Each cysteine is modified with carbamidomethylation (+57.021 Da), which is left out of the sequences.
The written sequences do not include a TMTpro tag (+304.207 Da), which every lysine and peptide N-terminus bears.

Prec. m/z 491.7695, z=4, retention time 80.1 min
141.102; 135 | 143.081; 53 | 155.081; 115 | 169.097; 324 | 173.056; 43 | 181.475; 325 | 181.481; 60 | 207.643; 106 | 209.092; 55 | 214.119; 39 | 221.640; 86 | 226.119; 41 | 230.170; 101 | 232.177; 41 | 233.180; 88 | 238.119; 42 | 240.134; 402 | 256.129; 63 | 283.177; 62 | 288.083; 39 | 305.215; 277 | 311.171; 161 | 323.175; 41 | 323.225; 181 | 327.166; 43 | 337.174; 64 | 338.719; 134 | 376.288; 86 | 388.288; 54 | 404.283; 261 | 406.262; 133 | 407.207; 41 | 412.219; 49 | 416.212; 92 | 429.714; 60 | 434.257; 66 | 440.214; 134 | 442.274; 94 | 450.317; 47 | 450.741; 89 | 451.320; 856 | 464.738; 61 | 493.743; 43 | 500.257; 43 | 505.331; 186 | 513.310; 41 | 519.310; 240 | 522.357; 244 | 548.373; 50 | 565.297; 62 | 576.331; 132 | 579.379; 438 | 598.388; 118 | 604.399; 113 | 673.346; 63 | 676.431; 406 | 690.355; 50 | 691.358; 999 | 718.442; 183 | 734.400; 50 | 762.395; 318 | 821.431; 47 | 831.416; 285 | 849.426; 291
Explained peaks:
* 451.32 = y1 +K
* 522.36 = y2 +A
* 579.38 = y3 +G
* 676.43 = y4 +P
* 338.72 = y4(2+)
* 404.28 = b1 +V
* 519.31 = b2 +N(deam)
* 576.33 = b3 +G
* 691.36 = b4 +D
* 762.40 = b5 +A
* 849.43 = b6 +S
* 505.33 = y2-NH3
* 673.35 = b4-H2O
* 831.42 = b6-H2O
* 376.29 = a1
* 734.40 = a5
* 821.43 = a6
* 141.10 = internal-PA-CO
* 143.08 = internal-AA
* 155.08 = internal-PG
* 169.10 = internal-PA
* 173.06 = internal-N(deam)G
* 214.12 = internal-AAA
* 226.12 = internal-PGA
* 238.12 = internal-ASP-H2O
* 240.13 = internal-PAA
* 256.13 = internal-ASP
* 288.08 = internal-N(deam)GD
* 311.17 = internal-PAAA
* 327.17 = internal-ASPA
* 440.21 = internal-PAAAE
* 305.22 = cleaved tag
Best candidate: VN(deam)GDASPAAAEPGAK
ID confidence: high, 99%
Chemical formula: C72[13C]14H140N18[15N]4O29
Monoisotopic mass: 1963.0508 Da
Precursor mass error: -1.0 ppm
Matched intensity: 72%
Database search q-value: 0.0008
Protein match: Myristoylated alanine-rich C-kinase substrate (Marcks, P26645)
Species: Mus musculus
Precursor neutral mass: 1963.049 Da
Order taken from the database: P7-E11

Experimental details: The study's record names Homo sapiens and Mus musculus. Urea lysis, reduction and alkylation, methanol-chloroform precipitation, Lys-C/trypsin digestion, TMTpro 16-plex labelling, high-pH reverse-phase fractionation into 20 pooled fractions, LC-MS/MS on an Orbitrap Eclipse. Proteins were cut into peptides with trypsin. Measured on Orbitrap Eclipse (HCD).